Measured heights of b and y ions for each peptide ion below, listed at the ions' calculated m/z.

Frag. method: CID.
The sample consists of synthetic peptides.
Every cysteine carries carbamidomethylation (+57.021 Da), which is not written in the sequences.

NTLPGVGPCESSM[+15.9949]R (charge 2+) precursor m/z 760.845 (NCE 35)
329.182 <40> <b3>
496.218 <10> <y4>
582.325 <50> <b6>
596.758 <1000> <y11(2+)>
639.346 <20> <b7>
653.300 <210> <y12(2+)>
882.344 <60> <y7>
939.366 <250> <y8>
1038.434 <10> <y9>
1095.456 <20> <y10>
1192.509 <360> <y11>

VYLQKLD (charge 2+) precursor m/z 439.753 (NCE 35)
134.045 <20> <y1>
247.129 <10> <y2>
263.139 <420> <b2>
308.687 <40> <y5(2+)>
373.234 <40> <b6(2+)>
375.224 <60> <y3>
376.223 <100> <b3>
390.219 <40> <y6(2+)>
503.282 <190> <y4>
504.282 <50> <b4>
616.366 <1000> <y5>
632.377 <50> <b5>
745.461 <70> <b6>
779.430 <70> <y6>

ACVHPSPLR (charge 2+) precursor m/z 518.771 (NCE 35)
175.119 <20> <y1>
232.075 <60> <b2>
331.143 <30> <b3>
353.703 <170> <y6(2+)>
385.256 <30> <y3>
403.238 <40> <y7(2+)>
468.202 <310> <b4>
472.288 <40> <y4>
483.253 <60> <y8(2+)>
565.255 <10> <b5>
569.341 <1000> <y5>
652.287 <20> <b6>
706.399 <210> <y6>
805.468 <70> <y7>
862.424 <40> <b8>

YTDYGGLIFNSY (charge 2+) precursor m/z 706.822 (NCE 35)
265.118 <20> <b2>
269.113 <90> <y2>
380.145 <50> <b3>
383.156 <120> <y3>
530.225 <690> <y4>
543.209 <120> <b4>
600.230 <60> <b5>
643.309 <900> <y5>
657.251 <80> <b6>
756.393 <50> <y6>
770.336 <830> <b7>
813.414 <50> <y7>
870.436 <170> <y8>
883.420 <1000> <b8>
1030.488 <230> <b9>
1033.499 <30> <y9>
1144.531 <110> <b10>
1148.526 <10> <y10>
1231.563 <110> <b11>

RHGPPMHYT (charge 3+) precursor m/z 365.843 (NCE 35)
120.066 <60> <y1>
147.587 <150> <b2(2+)>
176.098 <70> <b3(2+)>
210.598 <110> <y3(2+)>
224.624 <150> <b4(2+)>
273.151 <30> <b5(2+)>
283.129 <240> <y2>
294.167 <280> <b2>
324.644 <60> <y5(2+)>
338.671 <70> <b6(2+)>
351.189 <640> <b3>
373.171 <120> <y6(2+)>
401.681 <240> <y7(2+)>
407.200 <1000> <b7(2+)>
420.188 <30> <y3>
448.242 <60> <b4>
488.732 <370> <b8(2+)>
545.294 <10> <b5>
551.228 <30> <y4>
648.281 <510> <y5>
676.335 <100> <b6>
745.334 <30> <y6>
802.355 <20> <y7>

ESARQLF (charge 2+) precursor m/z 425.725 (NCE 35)
166.086 <1000> <y1>
279.170 <117> <y2>
343.185 <117> <b6(2+)>
407.229 <233> <y3>
444.220 <17> <b4>
563.330 <50> <y4>
572.279 <33> <b5>
634.367 <50> <y5>
685.363 <233> <b6>

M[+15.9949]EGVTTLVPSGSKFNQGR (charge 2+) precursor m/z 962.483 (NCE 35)
334.107 <10> <b3>
433.175 <10> <b4>
534.223 <10> <b5>
621.310 <30> <y5>
645.352 <10> <y12(2+)>
746.399 <50> <y14(2+)>
748.355 <50> <b7>
749.405 <20> <y6>
824.444 <90> <y16(2+)>
847.423 <70> <b8>
893.459 <20> <y8>
944.476 <100> <b9>
980.491 <20> <y9>
1077.544 <1000> <y10>
1176.612 <200> <y11>
1289.696 <50> <y12>
1390.744 <50> <y13>
1491.791 <60> <y14>

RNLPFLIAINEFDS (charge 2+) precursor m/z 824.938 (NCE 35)
368.145 <30> <y3>
384.235 <40> <b3>
427.766 <40> <b7(2+)>
463.285 <10> <b8(2+)>
497.188 <20> <y4>
611.231 <170> <y5>
628.357 <80> <b5>
641.369 <210> <b11(2+)>
714.904 <100> <b12(2+)>
724.315 <110> <y6>
741.441 <150> <b6>
772.417 <150> <b13(2+)>
795.352 <460> <y7>
854.525 <1000> <b7>
908.436 <90> <y8>
925.562 <220> <b8>
1021.520 <60> <y9>
1038.646 <560> <b9>
1152.689 <70> <b10>
1265.641 <70> <y11>
1281.731 <100> <b11>

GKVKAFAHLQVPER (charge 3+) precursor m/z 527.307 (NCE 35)
175.119 <119> <y1>
186.124 <167> <b2>
242.666 <83> <b5(2+)>
250.645 <12> <y4(2+)>
285.192 <202> <b3>
314.674 <24> <y5(2+)>
371.216 <71> <y6(2+)>
401.214 <512> <y3>
413.287 <60> <b4>
420.248 <583> <b8(2+)>
439.746 <238> <y7(2+)>
475.264 <119> <y8(2+)>
476.790 <405> <b9(2+)>
484.324 <48> <b5>
500.283 <464> <y4>
540.819 <274> <b10(2+)>
548.799 <107> <y9(2+)>
584.317 <631> <y10(2+)>
590.353 <286> <b11(2+)>
628.341 <929> <y5>
631.393 <48> <b6>
638.880 <48> <b12(2+)>
648.365 <905> <y11(2+)>
697.899 <1000> <y12(2+)>
702.430 <131> <b7>
703.401 <226> <b13(2+)>
741.425 <571> <y6>
839.489 <202> <b8>
878.484 <119> <y7>
949.521 <60> <y8>
952.573 <36> <b9>
1096.590 <36> <y9>
1167.627 <24> <y10>

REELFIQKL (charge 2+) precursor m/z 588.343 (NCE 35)
260.197 <170> <y2>
286.151 <20> <b2>
338.177 <10> <b5(2+)>
388.255 <50> <y3>
394.719 <20> <b6(2+)>
415.194 <50> <b3>
458.748 <20> <b7(2+)>
501.340 <60> <y4>
510.292 <110> <y8(2+)>
522.795 <90> <b8(2+)>
528.278 <100> <b4>
648.408 <30> <y5>
675.346 <360> <b5>
761.492 <50> <y6>
788.430 <630> <b6>
890.535 <10> <y7>
916.489 <1000> <b7>
1044.584 <50> <b8>